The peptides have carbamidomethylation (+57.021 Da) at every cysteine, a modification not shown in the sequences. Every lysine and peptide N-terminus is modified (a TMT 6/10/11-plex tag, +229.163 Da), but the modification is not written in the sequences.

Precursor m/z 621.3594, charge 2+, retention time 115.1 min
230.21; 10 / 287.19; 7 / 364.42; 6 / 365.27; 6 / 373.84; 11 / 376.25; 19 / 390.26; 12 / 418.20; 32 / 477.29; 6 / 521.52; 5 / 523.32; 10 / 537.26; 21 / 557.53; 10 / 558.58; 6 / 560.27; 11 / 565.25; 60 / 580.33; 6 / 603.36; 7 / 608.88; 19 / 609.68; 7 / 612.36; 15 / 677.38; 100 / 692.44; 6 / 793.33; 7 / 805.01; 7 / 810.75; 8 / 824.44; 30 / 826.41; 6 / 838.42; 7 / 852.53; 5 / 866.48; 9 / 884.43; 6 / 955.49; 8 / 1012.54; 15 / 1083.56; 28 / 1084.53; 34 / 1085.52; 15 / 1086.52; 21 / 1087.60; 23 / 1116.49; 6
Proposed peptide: GMFPGFK 99%
Precursor error: -0.1 ppm
Protein match: Fanconi anemia group J protein (BRIP1, Q9BX63)
Protein positions: 1243-1249
Residues the ladder does not order: none
Interpreted peaks: 677.38 [y(4)] | 565.25 [b(3)] | 418.20 [b(2)] | 824.44 [y(5)] | 537.26 [a(3)] | 376.25 [y(1)] | 612.36 [prec-H2O(2+)] | 390.26 [a(2)] | 523.32 [y(2)] | 866.48 [b(6)] | 955.49 [y(6)] | 838.42 [a(6)] | 287.19 [b(1)] | 580.33 [y(3)]

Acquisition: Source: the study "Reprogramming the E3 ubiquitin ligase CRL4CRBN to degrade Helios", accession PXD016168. The sample derives from Homo sapiens. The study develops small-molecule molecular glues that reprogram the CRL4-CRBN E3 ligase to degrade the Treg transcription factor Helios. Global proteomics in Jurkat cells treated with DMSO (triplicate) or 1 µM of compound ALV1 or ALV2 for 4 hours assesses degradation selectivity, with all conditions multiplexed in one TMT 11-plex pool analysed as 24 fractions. Sample details: run type: fraction series; strain: Jurkat; material: cells; health: T-cell acute lymphoblastic leukemia cell line; time: 4 hours; tmt channels: vehicle (DMSO) x3, ALV1 1 µM, ALV2 1 µM; fraction: 4. The peptides come from proteins digested with trypsin. MS instrument: Orbitrap Fusion Lumos | fragmentation: CID. MS2 resolution: low (0.5 m/z tolerance).